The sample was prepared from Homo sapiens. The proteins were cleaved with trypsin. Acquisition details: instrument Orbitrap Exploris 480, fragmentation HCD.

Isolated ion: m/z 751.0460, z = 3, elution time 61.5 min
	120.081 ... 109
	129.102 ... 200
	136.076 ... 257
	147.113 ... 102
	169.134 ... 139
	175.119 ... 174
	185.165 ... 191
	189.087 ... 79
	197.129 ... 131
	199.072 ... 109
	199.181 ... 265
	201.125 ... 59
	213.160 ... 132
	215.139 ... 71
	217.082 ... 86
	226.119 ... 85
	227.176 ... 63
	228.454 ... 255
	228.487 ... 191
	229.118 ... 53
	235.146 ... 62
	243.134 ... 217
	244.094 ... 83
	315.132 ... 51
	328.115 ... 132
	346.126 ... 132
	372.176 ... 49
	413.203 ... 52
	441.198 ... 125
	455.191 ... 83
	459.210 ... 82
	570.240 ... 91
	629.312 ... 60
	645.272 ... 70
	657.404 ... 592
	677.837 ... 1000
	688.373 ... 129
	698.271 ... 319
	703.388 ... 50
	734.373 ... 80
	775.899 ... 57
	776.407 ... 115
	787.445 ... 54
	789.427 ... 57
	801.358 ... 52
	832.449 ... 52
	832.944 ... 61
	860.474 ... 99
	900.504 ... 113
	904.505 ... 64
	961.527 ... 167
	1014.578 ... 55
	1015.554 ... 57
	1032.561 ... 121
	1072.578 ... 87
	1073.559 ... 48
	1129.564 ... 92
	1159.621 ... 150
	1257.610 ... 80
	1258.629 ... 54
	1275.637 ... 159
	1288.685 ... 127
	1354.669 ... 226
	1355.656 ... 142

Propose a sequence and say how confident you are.
ESELELPVPGAGGDGADPGLSKR
Est. probability: 99%
Also possible: none found

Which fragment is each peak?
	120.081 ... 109 [?]
	129.102 ... 200 [?]
	136.076 ... 257 [?]
	147.113 ... 102 [?]
	169.134 ... 139 [?]
	175.119 ... 174 [y1]
	185.165 ... 191 [?]
	189.087 ... 79 [a2]
	197.129 ... 131 [?]
	199.072 ... 109 [b2-H2O]
	199.181 ... 265 [?]
	201.125 ... 59 [?]
	213.160 ... 132 [?]
	215.139 ... 71 [?]
	217.082 ... 86 [b2]
	226.119 ... 85 [PGA internal]
	227.176 ... 63 [?]
	228.454 ... 255 [?]
	228.487 ... 191 [?]
	229.118 ... 53 [?]
	235.146 ... 62 [?]
	243.134 ... 217 [?]
	244.094 ... 83 [DGA internal]
	315.132 ... 51 [?]
	328.115 ... 132 [b3-H2O]
	346.126 ... 132 [b3]
	372.176 ... 49 [ELE internal]
	413.203 ... 52 [?]
	441.198 ... 125 [b4-H2O]
	455.191 ... 83 [PGAGGD internal]
	459.210 ... 82 [b4]
	570.240 ... 91 [b5-H2O]
	629.312 ... 60 [y14++]
	645.272 ... 70 [?]
	657.404 ... 592 [y6]
	677.837 ... 1000 [y15++]
	688.373 ... 129 [?]
	698.271 ... 319 [?]
	703.388 ... 50 [?]
	734.373 ... 80 [?]
	775.899 ... 57 [y17++]
	776.407 ... 115 [?]
	787.445 ... 54 [?]
	789.427 ... 57 [?]
	801.358 ... 52 [?]
	832.449 ... 52 [y18++]
	832.944 ... 61 [y18++ 13C]
	860.474 ... 99 [?]
	900.504 ... 113 [?]
	904.505 ... 64 [?]
	961.527 ... 167 [?]
	1014.578 ... 55 [?]
	1015.554 ... 57 [?]
	1032.561 ... 121 [?]
	1072.578 ... 87 [?]
	1073.559 ... 48 [?]
	1129.564 ... 92 [y12]
	1159.621 ... 150 [?]
	1257.610 ... 80 [y14]
	1258.629 ... 54 [?]
	1275.637 ... 159 [?]
	1288.685 ... 127 [?]
	1354.669 ... 226 [y15]
	1355.656 ... 142 [?]

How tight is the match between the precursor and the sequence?
The error is +1.5 ppm relative to the theoretical m/z of 751.0449.

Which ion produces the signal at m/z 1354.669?
The identity of the m/z 1354.669 peak is y15: the last 15 residues (PGAGGDGADPGLSKR), charge 1+.

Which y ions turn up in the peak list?
y1, y6, y12, y14, y15, y17 and y18.

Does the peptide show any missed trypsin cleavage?
1 skipped, after K22.